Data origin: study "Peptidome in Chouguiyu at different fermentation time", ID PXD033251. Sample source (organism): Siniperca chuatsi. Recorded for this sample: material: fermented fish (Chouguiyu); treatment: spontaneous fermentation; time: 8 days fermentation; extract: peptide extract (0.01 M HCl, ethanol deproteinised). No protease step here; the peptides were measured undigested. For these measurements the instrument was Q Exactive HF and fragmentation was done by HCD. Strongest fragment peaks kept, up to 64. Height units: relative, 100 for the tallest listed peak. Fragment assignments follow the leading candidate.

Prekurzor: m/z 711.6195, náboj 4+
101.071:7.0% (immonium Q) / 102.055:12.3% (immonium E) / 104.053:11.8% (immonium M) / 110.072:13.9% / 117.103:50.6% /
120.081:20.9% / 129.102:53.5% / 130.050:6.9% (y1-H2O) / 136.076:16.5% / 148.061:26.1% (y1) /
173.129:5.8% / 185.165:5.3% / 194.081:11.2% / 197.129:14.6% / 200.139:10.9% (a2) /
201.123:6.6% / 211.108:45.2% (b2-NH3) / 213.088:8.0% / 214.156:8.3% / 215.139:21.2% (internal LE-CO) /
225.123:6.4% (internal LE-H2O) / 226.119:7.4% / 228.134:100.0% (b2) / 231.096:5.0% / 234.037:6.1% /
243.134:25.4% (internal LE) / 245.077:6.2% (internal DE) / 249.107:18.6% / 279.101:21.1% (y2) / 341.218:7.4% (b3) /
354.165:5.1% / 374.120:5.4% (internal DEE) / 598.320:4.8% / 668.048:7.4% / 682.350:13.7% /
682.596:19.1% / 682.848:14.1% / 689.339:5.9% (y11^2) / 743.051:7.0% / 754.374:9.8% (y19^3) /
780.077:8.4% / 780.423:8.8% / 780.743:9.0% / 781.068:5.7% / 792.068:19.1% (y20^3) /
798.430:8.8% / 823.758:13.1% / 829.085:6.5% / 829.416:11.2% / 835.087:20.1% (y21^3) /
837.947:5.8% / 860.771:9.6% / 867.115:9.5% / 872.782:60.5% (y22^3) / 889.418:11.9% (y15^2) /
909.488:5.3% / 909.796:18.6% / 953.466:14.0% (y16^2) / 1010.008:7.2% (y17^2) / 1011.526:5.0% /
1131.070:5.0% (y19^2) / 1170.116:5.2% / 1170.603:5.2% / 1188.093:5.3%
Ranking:
1) VQLELNQIKGEVDRKLAEKDEEME | 90%
Elemental formula: C120H203N33O44S
Theoretical neutral mass: 2842.4382 Da
Precursor error: +3.7 ppm
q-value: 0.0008
Precursor neutral mass: 2842.449 Da
Residues whose order the peaks leave open: V1-Q2, N6-Q7, G10-D13, R14-E22